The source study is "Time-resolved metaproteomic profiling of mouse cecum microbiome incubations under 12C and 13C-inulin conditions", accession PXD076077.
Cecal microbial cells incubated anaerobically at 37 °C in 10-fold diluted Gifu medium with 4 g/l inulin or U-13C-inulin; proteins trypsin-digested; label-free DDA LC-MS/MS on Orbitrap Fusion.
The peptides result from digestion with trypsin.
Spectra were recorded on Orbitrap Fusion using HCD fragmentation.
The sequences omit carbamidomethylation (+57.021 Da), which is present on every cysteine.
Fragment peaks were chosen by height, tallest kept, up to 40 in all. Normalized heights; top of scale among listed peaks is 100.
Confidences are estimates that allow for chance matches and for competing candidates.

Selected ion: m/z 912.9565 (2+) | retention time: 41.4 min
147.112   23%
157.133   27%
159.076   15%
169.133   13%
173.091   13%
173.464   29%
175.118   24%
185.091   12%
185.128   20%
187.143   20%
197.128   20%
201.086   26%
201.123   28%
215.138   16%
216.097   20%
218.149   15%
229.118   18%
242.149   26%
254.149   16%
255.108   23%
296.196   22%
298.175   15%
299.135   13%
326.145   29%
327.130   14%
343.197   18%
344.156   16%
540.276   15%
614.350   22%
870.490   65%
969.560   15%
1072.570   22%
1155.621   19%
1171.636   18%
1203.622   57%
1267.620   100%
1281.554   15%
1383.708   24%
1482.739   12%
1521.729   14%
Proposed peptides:
  ALGTSQPATEVM(ox)VETFK [75%]
Neutral mass: 1823.898 Da
Interpreted peaks: 147.112 = y1 | 157.133 = a2 | 185.128 = b2 | 242.149 = b3 | 343.197 = b4 | 540.276 = b6-H2O | 1203.622 = y11-CH4SO | 1267.620 = y11